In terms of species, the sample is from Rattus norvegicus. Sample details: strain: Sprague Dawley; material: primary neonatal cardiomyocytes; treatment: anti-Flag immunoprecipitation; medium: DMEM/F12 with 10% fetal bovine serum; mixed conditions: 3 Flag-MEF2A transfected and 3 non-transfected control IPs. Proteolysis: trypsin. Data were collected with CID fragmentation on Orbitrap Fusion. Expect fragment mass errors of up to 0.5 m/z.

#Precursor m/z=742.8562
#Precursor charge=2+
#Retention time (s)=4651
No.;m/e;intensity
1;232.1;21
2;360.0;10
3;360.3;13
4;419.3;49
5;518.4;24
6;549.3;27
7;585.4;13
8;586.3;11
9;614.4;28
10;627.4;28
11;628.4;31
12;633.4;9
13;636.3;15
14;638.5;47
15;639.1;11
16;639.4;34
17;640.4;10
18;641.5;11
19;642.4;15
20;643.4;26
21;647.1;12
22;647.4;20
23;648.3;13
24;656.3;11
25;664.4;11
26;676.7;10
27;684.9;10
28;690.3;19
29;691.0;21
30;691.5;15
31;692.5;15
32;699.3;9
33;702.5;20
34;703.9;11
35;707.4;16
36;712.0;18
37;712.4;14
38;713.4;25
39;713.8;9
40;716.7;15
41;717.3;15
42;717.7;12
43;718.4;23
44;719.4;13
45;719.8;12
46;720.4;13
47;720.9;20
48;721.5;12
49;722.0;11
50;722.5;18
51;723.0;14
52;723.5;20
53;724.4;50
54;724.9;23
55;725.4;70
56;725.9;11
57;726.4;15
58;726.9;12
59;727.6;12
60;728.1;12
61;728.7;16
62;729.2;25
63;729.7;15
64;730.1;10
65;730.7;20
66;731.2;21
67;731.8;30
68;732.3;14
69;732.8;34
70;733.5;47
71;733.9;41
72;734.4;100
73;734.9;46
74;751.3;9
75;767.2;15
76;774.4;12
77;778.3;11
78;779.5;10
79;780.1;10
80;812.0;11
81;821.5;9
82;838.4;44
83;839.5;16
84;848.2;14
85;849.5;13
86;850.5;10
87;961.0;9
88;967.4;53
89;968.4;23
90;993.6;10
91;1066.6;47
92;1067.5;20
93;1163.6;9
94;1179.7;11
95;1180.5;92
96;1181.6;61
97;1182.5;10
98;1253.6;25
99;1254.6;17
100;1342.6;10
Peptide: [iTRAQ8plex]-NVEAMSGMEGR
Match confidence: 99%
Modifications: an iTRAQ 8-plex tag on the N-terminus
Chemical formula: C52[13C]7H101N18[15N]O21S2
Share of listed intensity explained: 25%
Bond coverage: 8 of 10
Organism: Rattus norvegicus
Order not fixed by the main ion series: M8-E9, G10-R11
Assignments: y2 at 232.1 | y5 at 549.3 | y6 at 636.3 | y7 at 767.2 | y8 at 838.4 | y9 at 967.4 | y10 at 1066.6 | b1 at 419.3 | b2 at 518.4 | b3 at 647.4 | b4 at 718.4 | b5 at 849.5 | b7 at 993.6 | b9 at 1253.6 | precursor-H2O 2+ at 733.5 | b4 13C at 719.4 | y8 13C at 839.5 | y9 13C at 968.4 | y10 13C at 1067.5 | b9 13C at 1254.6